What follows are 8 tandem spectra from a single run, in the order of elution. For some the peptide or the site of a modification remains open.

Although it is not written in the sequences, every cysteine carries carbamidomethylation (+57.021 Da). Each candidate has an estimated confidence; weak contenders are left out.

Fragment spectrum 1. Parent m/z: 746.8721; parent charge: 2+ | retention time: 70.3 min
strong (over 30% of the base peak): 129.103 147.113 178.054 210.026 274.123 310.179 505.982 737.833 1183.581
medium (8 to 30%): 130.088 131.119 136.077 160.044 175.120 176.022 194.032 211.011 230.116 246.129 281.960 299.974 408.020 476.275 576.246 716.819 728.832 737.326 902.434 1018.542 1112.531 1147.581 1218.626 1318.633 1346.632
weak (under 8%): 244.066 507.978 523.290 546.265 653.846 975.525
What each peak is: y1-H2O = 129.103, y1-NH3 = 130.088, y1 = 147.113, a2 = 246.129, b2 = 274.123, y4 = 476.275, y9 = 1018.542, y10 = 1147.581, y11 = 1218.626
Possible sequences:
1) ICAESDVQLVETK isolated at M+1 (prob. 0.90)
Modifications: only the fixed ones
Another precursor seems to contribute: GEAAQIREDAAAYK (2+, m/z 746.87): y2 = 310.179, y5 = 523.290, b11 = 1112.531, b12 = 1183.581, b13 = 1346.632

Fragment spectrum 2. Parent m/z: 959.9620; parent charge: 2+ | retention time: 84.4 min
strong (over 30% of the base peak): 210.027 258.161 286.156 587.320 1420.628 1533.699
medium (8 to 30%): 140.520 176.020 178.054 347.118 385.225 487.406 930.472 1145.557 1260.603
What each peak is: a2 = 258.161, b2 = 286.156, b3 = 385.225, y5 = 587.320, y9 = 930.472, y11 = 1145.557, y12 = 1260.603, y13 = 1420.628, y14 = 1533.699
Possible sequences:
1) WVVLCDTNGGTQPSEVR isolated at M+1 (prob. 0.90)
Modifications: only the fixed ones

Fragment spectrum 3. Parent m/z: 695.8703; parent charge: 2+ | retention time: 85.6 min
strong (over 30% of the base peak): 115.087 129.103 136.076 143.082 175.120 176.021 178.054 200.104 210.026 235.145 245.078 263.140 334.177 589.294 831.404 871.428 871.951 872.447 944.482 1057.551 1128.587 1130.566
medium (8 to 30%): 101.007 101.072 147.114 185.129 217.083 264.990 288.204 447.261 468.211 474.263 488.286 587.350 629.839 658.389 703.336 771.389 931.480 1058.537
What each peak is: imm Q = 101.072, imm Y = 136.076, y1 = 175.120, internal AL = 185.129, a2 = 235.145, b2 = 263.140, y2 = 288.204, b3 = 334.177, b4 = 447.261, y4 = 474.263, y5 = 589.294, y6 = 703.336, y7 = 831.404, y8 = 944.482, y9 = 1057.551, y10 = 1128.587
Possible sequences:
1) VYALLQNDGELR (prob. 0.75)
2) VYALLQNDADLR (prob. 0.25)
The fragments do not clearly separate these candidates.

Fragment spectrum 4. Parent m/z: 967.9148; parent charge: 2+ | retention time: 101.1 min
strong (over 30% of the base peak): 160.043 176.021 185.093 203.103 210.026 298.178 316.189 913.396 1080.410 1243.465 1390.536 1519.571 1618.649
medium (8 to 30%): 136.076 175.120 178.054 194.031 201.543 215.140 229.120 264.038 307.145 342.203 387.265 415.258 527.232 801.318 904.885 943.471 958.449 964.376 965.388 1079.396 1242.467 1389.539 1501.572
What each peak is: imm Y = 136.076, b2-H2O = 185.093, b2 = 203.103, b3-H2O = 298.178, y2 = 307.145, b3 = 316.189, internal IVE = 342.203, a4 = 387.265, b4 = 415.258, y4 = 527.232, y6 = 801.318, y7 = 964.376, y7 13C = 965.388, y8 = 1079.396, y9 = 1242.467, y9 13C = 1243.465, y10 = 1389.539, y10 13C = 1390.536, y11-NH3 = 1501.572
Possible sequences:
1) TTIVEFYDYNCGYCK isolated at M+2 (prob. 0.99)
Modifications: only the fixed ones

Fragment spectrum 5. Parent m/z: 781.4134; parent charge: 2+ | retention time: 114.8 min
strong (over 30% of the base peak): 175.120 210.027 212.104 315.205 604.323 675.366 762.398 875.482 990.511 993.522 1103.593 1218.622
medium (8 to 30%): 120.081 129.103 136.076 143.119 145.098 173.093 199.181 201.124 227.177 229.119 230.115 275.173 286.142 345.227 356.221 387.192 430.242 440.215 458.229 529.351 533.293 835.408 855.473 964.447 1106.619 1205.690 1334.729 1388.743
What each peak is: a2 = 145.098, b2 = 173.093, y1 = 175.120, internal LS = 201.124, b3-H2O = 212.104, internal LD = 229.119, b3 = 230.115, internal GLD = 286.142, y3 = 345.227, internal TGLD = 387.192, b5-H2O = 440.215, b5 = 458.229, y5 = 533.293, y6 = 604.323, y7 = 675.366, y8 = 762.398, y9 = 875.482, y10 = 990.511, y11 = 1103.593, y12 = 1218.622, y14 = 1388.743
Possible sequences:
1) ATGLDLDLSAAGMGLR isolated at M+1 (prob. 0.90)
Modifications: none

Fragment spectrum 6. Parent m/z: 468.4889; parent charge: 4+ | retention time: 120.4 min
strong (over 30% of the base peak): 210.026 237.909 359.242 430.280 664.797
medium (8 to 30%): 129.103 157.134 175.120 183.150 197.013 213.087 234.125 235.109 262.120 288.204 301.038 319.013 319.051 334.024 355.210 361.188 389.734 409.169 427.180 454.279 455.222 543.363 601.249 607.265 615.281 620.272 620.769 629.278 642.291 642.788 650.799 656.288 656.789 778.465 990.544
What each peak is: y1 = 175.120, y2 = 288.204, y3 = 359.242, y4 = 430.280, y5 = 543.363, b12-H2O++ = 620.272, b12-NH3++ = 620.769, b12++ = 629.278, b13-NH3++ = 656.288, b13-NH3++ 13C = 656.789, b13++ = 664.797
Possible sequences:
1) KGDTALADQFTAAIAAIR + a calcium ion in place of two protons (+37.947 Da) (site open) (prob. 0.40)
2) none of these (prob. 0.60)

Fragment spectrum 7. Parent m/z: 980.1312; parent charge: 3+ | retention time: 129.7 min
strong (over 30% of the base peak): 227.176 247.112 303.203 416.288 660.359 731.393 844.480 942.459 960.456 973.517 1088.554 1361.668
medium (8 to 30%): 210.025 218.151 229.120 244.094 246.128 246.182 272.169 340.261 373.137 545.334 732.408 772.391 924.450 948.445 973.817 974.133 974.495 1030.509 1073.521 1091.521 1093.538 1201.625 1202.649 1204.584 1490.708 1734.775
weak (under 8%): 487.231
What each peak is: b2 = 227.176, internal ID = 229.120, internal DQ = 244.094, y2 = 246.182, y3 = 303.203, b3 = 340.261, internal DQE = 373.137, y4 = 416.288, y5 = 545.334, y6 = 660.359, y7 = 731.393, b7 = 772.391, y8 = 844.480, b9-H2O = 942.459, y9 = 973.517, parent-NH3+++ = 974.133, b10-H2O = 1073.521, y10 = 1088.554, b10 = 1091.521, y11 = 1201.625, b11 = 1204.584, y12 = 1361.668, y13 = 1490.708
Possible sequences:
1) ILIADMDSTMIDQECIDELADEIGVK isolated at M+1 (prob. 0.95)
Modifications: only the fixed ones

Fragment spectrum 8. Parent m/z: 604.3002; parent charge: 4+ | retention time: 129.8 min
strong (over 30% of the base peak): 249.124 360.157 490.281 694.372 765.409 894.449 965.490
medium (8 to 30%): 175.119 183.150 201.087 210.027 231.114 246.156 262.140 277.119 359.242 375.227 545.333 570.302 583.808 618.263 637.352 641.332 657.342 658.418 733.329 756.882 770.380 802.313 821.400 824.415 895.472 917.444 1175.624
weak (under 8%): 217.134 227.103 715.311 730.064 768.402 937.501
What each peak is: y11++ = 583.808, y12++ = 657.342, b7 = 802.313, y7 = 824.415, y8 = 937.501
Possible sequences:
1) SGQHDYNLALFSAAIAHWGPEK isolated at M+2 (prob. 0.60)
2) none of these (prob. 0.40)

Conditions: The protein sample was treated with trypsin for digestion. Spectrometer: Q Exactive.